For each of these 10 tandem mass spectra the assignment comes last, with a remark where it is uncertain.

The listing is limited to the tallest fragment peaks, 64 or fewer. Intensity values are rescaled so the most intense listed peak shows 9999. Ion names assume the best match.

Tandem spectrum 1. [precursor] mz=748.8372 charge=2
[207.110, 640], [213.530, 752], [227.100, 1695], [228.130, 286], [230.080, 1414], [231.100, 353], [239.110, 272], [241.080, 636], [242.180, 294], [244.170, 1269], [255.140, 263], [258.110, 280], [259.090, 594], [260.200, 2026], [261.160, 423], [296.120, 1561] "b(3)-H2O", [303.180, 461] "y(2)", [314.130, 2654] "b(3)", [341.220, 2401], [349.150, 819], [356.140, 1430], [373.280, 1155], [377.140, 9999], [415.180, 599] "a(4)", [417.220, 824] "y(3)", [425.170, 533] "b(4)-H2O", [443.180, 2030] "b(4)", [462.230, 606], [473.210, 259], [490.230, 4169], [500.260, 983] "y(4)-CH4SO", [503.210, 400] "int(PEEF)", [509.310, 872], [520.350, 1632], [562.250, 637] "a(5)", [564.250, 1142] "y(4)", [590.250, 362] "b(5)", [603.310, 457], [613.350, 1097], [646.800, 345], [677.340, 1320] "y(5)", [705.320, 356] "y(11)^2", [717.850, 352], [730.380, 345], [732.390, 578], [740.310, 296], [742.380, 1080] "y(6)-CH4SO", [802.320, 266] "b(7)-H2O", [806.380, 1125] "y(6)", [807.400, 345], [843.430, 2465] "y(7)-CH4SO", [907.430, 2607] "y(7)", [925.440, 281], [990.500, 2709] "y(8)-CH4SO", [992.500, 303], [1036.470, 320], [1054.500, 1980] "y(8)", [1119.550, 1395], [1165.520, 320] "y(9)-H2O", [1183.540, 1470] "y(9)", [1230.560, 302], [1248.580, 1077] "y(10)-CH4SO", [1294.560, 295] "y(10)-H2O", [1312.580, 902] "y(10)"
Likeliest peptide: SPEEFTEIM[+15.9949]NQR
Match probability: 99%
Modifications: oxidation on M9 | Protein match: Hydroxymethylglutaryl-CoA synthase, mitochondrial (Hmgcs2, P22791) | Taxon: Rattus norvegicus | Peptide ends: one end was not made by the enzyme

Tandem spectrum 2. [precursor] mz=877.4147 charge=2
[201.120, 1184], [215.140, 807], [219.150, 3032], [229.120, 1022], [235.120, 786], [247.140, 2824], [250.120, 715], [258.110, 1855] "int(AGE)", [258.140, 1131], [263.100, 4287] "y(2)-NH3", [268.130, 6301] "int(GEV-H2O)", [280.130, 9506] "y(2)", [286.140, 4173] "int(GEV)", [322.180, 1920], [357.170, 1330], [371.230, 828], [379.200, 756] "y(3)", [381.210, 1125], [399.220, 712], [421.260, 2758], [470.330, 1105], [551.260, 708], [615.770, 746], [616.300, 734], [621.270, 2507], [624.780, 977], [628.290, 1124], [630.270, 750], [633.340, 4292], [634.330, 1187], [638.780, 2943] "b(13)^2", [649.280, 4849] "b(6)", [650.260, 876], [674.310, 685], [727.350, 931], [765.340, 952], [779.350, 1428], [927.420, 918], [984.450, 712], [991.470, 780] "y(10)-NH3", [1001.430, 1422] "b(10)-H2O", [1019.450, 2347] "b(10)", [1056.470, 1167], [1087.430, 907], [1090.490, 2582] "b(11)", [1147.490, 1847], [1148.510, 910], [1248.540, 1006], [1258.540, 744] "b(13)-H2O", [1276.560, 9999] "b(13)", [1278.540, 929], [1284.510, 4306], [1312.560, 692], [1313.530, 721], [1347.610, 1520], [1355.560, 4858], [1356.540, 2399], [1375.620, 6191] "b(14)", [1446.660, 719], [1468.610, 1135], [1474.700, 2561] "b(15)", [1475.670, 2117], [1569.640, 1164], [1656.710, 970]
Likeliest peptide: GYSFGHPSSVAGEVVFN
Match probability: 80%

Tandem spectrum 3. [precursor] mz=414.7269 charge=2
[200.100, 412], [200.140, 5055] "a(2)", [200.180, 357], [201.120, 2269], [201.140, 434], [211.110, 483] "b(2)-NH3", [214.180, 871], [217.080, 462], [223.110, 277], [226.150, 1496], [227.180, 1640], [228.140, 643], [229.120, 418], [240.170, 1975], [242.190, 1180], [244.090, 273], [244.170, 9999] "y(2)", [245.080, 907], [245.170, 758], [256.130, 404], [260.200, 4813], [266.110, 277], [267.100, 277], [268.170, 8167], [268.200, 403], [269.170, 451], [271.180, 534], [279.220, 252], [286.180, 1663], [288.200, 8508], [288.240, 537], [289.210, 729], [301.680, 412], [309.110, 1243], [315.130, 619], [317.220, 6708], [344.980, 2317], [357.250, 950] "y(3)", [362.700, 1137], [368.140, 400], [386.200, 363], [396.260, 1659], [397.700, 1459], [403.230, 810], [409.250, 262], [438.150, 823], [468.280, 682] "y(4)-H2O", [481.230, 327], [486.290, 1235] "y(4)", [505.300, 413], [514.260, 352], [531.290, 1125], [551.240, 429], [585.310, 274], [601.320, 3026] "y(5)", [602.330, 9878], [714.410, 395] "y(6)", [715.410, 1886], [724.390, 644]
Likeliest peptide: NLDELPK
Match probability: 98%
Modifications: none | Protein match: Probable ATP-dependent RNA helicase DDX5 (Ddx5, A0A8I6G4Y3) | Taxon: Rattus norvegicus | Peptide ends: one end was not made by the enzyme

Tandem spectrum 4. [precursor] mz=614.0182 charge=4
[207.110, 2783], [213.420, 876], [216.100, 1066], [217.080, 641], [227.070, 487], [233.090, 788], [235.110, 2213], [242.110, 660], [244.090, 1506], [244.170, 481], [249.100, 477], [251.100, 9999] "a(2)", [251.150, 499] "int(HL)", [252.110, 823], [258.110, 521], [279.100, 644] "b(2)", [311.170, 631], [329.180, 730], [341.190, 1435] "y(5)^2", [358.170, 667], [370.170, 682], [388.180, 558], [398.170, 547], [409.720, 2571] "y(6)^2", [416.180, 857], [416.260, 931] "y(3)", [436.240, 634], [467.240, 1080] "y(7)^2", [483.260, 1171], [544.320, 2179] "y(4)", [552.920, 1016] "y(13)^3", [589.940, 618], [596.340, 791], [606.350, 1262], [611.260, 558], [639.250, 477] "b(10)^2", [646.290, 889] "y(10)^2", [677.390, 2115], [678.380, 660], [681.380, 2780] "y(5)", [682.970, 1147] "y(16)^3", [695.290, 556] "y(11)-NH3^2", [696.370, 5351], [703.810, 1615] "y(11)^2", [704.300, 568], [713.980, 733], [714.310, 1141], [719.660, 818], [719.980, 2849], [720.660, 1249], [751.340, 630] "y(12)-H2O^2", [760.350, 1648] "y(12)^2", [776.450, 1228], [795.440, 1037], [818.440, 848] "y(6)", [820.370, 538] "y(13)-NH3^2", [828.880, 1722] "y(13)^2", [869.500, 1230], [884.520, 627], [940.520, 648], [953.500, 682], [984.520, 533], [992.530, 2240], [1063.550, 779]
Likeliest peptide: DYQDFQHLDN[+0.9840]ENDHHQLQR
Match probability: 55%
Runners-up: DYQDFQHLDNEN[+0.9840]DHHQLQR, 45%
Same sequence; the site is what is uncertain.
Protein match: Asialoglycoprotein receptor 1 (Asgr1, P02706) | Taxon: Rattus norvegicus

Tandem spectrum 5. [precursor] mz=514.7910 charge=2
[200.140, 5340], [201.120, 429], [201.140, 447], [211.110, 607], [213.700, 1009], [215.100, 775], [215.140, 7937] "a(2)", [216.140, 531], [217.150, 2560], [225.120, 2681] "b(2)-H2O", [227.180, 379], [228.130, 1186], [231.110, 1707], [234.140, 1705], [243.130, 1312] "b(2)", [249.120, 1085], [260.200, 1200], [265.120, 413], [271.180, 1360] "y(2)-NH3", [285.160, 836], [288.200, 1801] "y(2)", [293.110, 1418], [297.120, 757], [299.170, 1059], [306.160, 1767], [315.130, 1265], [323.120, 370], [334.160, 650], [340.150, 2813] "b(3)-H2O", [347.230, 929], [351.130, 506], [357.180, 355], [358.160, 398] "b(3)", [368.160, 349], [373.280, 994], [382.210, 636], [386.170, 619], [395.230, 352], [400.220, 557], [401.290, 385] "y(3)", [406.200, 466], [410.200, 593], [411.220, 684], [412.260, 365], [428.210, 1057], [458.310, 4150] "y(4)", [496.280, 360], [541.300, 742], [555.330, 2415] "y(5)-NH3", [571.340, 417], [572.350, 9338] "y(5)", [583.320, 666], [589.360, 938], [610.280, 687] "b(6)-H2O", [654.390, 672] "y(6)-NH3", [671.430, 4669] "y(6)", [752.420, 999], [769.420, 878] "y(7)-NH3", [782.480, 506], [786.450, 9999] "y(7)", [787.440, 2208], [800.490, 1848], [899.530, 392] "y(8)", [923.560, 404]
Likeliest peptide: EIDVNGILR
Match probability: 99%
Modifications: none | Protein match: Endoplasmic reticulum chaperone BiP (Hspa5, P06761) | Taxon: Rattus norvegicus | Peptide ends: one end was not made by the enzyme

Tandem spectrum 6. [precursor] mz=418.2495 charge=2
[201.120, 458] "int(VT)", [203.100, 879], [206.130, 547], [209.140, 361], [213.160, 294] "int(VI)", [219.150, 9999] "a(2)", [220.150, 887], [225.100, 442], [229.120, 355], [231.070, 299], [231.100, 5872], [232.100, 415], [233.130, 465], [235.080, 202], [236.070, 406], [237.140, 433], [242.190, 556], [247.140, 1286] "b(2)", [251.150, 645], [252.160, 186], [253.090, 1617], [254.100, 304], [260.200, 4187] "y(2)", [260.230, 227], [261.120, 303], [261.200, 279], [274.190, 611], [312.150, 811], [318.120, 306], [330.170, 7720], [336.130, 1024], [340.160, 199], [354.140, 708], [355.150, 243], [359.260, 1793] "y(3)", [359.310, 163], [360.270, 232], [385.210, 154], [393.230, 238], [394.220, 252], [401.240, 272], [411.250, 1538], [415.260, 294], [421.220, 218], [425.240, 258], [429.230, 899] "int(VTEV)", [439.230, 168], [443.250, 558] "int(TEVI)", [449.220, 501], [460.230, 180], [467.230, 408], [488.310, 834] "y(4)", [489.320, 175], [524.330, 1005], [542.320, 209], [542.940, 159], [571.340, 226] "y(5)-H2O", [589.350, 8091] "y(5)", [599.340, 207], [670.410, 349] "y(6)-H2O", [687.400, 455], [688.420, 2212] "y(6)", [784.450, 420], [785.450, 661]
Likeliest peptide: FVTEVIK
Match probability: 98%
Modifications: none | Protein match: Carbamoyl-phosphate synthase [ammonia], mitochondrial (Cps1, P07756) | Taxon: Rattus norvegicus | Peptide ends: one end was not made by the enzyme

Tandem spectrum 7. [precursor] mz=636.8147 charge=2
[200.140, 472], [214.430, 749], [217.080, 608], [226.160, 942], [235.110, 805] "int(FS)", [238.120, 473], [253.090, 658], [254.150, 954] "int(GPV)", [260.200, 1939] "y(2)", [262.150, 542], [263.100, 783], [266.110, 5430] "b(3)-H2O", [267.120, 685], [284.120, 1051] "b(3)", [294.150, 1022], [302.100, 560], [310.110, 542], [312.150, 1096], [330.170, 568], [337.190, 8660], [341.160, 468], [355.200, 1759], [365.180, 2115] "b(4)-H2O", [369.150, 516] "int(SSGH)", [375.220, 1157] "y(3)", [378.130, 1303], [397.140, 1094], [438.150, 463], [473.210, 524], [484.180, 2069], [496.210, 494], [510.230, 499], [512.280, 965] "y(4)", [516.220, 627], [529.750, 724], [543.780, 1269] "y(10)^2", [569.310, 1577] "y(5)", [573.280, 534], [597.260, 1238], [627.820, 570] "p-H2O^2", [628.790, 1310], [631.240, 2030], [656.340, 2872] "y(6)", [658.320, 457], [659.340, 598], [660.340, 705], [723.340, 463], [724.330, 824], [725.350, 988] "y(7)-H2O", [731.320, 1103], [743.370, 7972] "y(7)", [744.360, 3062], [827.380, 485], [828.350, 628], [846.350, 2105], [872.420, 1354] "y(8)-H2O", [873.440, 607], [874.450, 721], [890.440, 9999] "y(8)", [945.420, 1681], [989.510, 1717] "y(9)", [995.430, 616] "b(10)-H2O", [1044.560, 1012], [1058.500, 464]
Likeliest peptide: EGPVFSSGHDLK
Match probability: 99%
Modifications: none | Protein match: Enoyl-CoA hydratase domain-containing protein 3, mitochondrial (Echdc3, Q3MIE0) | Taxon: Rattus norvegicus | Peptide ends: one end was not made by the enzyme

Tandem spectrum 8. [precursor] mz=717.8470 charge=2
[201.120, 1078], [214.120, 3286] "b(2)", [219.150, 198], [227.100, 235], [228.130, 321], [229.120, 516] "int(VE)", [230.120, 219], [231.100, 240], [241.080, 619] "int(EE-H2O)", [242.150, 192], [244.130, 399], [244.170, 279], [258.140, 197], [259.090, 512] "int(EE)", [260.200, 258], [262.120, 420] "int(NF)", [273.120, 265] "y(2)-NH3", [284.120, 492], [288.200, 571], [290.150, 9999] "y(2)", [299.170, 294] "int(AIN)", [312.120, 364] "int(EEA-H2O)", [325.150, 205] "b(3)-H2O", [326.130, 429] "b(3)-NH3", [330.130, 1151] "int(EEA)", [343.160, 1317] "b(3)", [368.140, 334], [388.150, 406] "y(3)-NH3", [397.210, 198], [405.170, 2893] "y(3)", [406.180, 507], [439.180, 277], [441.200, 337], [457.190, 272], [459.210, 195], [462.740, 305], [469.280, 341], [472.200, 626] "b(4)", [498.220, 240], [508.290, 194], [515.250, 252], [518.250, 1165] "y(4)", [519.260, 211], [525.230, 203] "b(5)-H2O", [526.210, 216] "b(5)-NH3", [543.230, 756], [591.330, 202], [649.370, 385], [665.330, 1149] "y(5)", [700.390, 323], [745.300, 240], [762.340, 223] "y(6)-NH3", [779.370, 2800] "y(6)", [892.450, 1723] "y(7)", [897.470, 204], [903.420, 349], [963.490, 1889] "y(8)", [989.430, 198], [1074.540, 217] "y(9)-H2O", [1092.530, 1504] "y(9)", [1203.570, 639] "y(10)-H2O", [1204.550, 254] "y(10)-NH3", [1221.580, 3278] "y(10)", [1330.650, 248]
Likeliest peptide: NVEEAINFIN[+0.9840]DR
Match probability: 99%
Modifications: deamidation on N10 | Protein match: Aldehyde dehydrogenase family 3 member A2 (Aldh3a2, P30839) | Taxon: Rattus norvegicus

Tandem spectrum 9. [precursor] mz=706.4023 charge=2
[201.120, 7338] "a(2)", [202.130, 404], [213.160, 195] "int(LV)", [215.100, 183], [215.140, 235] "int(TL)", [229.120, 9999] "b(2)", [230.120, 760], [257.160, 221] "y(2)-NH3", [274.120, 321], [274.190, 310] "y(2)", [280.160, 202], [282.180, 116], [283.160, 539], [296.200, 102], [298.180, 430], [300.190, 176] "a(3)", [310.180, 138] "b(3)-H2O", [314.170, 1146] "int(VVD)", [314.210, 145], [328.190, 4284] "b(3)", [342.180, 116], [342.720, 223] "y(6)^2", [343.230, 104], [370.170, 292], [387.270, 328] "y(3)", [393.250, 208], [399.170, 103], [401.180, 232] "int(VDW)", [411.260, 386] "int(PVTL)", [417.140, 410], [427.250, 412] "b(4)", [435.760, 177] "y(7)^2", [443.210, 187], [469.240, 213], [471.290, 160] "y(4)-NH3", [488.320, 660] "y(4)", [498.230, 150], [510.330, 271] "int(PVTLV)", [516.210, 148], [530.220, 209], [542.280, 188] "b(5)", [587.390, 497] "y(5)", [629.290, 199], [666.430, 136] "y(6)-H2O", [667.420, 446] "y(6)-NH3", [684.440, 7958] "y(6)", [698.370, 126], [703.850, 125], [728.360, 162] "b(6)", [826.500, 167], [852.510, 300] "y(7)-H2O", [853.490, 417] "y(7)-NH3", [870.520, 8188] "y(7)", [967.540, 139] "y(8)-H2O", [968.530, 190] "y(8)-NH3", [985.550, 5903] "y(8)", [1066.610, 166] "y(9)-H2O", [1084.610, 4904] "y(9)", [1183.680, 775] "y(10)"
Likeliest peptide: DLVVDWPVTLVR
Match probability: 99%
Modifications: none | Protein match: NADH dehydrogenase [ubiquinone] 1 beta subcomplex subunit 10 (Ndufb10, A6HCX0) | Taxon: Rattus norvegicus | Peptide ends: one end was not made by the enzyme

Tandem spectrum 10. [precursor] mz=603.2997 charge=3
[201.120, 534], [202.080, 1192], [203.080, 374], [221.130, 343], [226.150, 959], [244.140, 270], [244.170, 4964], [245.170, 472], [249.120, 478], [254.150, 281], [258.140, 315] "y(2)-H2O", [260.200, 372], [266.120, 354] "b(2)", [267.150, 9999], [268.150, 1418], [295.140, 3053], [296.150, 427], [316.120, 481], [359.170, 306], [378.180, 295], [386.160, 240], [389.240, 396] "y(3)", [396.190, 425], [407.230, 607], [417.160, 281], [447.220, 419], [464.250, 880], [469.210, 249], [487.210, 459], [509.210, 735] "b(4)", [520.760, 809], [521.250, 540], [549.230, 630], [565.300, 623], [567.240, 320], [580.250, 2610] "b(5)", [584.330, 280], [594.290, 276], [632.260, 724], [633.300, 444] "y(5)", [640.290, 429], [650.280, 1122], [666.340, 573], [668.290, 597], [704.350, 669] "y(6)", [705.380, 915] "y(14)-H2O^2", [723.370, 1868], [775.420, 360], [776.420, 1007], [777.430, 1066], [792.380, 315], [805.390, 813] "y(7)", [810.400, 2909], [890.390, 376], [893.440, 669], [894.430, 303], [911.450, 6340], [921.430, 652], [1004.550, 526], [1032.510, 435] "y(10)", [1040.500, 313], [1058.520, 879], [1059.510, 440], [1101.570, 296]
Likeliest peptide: HQDQAPVGGLTAEDIEK
Match probability: 80%

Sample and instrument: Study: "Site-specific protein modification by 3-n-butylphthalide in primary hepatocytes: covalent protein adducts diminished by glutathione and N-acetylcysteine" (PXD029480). Sample: Rattus norvegicus. The study compares the hepatotoxicity of 3-n-butylphthalide and its major metabolites in primary human and rat hepatocytes, and maps covalent protein adducts formed by the reactive metabolite 3-OH-NBP. It also tests whether glutathione or N-acetylcysteine reduces these adducts. The single deposited run appears to be a control sample from rat hepatocytes. The protein sample was treated with trypsin for digestion. These spectra were measured on Q Exactive HF-X.